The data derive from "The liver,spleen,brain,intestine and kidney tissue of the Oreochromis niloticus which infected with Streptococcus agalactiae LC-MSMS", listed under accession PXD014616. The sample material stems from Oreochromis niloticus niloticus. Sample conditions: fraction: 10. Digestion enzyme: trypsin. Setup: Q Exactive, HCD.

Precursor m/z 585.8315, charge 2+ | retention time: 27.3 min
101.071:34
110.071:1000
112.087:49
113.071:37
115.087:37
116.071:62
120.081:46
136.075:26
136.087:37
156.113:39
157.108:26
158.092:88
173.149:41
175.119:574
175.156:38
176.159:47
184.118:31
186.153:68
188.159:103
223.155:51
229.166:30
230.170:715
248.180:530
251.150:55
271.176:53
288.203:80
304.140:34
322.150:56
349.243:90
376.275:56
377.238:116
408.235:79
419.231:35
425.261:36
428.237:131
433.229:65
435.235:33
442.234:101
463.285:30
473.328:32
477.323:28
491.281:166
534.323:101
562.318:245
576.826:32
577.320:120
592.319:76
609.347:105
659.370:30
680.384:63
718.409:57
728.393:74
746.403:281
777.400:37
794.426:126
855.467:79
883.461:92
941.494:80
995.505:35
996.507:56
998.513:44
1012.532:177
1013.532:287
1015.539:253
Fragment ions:
y1+ +R	175.119
y2+ +I	288.203
y3+ +H	425.261
y5+ +PS	609.347
y6+ +A	680.384
y7+ +N	794.426
b1+ +(tmt)-F	377.238
b2+ +N	491.281
b3+ +A	562.318
b4+ +P	659.370
b5+ +S	746.403
b6+ +H	883.461
b6++	442.234
y1-H2O+	157.108
y1-NH3+	158.092
y2-NH3+	271.176
y3-NH3+	408.235
y5-NH3+	592.319
y7-NH3+	777.400
b5-H2O+	728.393
b6-H2O++	433.229
a1+	349.243
a2+	463.285
a3+	534.323
a5+	718.409
a6+	855.467
parent-H2O++	576.826
parent-NH3++	577.320
internal HI-CO	223.155
internal HI	251.150
internal PSH-H2O	304.140
internal PSH	322.150
internal PSHI	435.235
H immonium	110.071
R-NH3 immonium	112.087
F immonium	120.081
cleaved tag	230.170
Best candidate: (tmt)-FNAPSHIR (prob. 0.99)
Mods: a TMT 6/10/11-plex tag on the N-terminus
Calculated mass: 1169.6508 Da
Precursor error: -2.0 ppm
Matched intensity: 68%
Cleavages seen: 7 of 7
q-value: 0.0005
Protein: Ribosomal protein L26 (RPL26, I3KME3)
Position in protein: 19-26
Taxon: Oreochromis niloticus
Precursor neutral mass: 1169.648 Da
Residues whose order the peaks leave open: none